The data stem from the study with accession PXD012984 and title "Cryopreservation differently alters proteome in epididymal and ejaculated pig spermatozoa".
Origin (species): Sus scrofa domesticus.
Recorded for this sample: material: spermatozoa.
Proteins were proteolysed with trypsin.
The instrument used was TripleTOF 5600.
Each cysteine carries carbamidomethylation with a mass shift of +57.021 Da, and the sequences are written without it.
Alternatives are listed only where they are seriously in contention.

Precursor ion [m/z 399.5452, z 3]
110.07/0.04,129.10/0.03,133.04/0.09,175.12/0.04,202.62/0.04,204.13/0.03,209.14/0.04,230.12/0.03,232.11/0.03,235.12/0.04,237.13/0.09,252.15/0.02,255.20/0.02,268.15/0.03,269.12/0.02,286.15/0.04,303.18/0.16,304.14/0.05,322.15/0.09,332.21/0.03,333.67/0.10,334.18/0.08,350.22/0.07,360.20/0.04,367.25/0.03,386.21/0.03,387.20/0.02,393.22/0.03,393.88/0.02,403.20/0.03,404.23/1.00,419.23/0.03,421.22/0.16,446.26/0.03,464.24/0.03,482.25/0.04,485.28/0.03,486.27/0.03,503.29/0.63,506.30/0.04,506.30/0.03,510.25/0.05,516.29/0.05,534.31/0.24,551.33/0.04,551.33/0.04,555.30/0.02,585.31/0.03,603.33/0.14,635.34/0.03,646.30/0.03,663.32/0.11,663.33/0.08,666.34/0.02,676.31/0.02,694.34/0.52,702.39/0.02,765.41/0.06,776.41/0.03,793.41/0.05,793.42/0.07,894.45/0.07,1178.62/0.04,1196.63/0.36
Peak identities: 175.12 y1 +R | 303.18 y2 +Q | 404.23 y3 +T | 202.62 y3^2+ | 503.29 y4 +V | 252.15 y4^2+ | 663.32 y5 +C | 776.41 y6 +L | 555.30 y9^2+ +PHV | 322.15 b3 +SPH | 421.22 b4 +V | 534.31 b5 +L | 694.34 b6 +C | 793.41 b7 +V | 894.45 b8 +T | 286.15 y2-NH3 | 386.21 y3-H2O | 387.20 y3-NH3 | 485.28 y4-H2O | 486.27 y4-NH3 | 646.30 y5-NH3 | 304.14 b3-H2O | 403.20 b4-H2O | 516.29 b5-H2O | 676.31 b6-H2O | 666.34 a6 | 1196.63 prec | 209.14 int(HV-CO) | 230.12 int(TQ) | 235.12 int(PH) | 237.13 int(HV) | 350.22 int(HVL) | 510.25 int(HVLC) | 110.07 immonium H | 133.04 immonium C(cam)
Proposed peptide: SPHVLCVTQR
Confidence in the match: 0.99
Mods: only the fixed ones | Chemical formula: C50H85N17O15S | Mass error: +0.5 ppm | Bonds covered: 8 of 9 | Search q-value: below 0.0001 | From protein: Zona pellucida-binding protein 1 (ZPBP, Q29108) | Protein positions: 80-89 | Neutral mass: 1195.614 Da | Order not fixed by the main ion series: P2-H3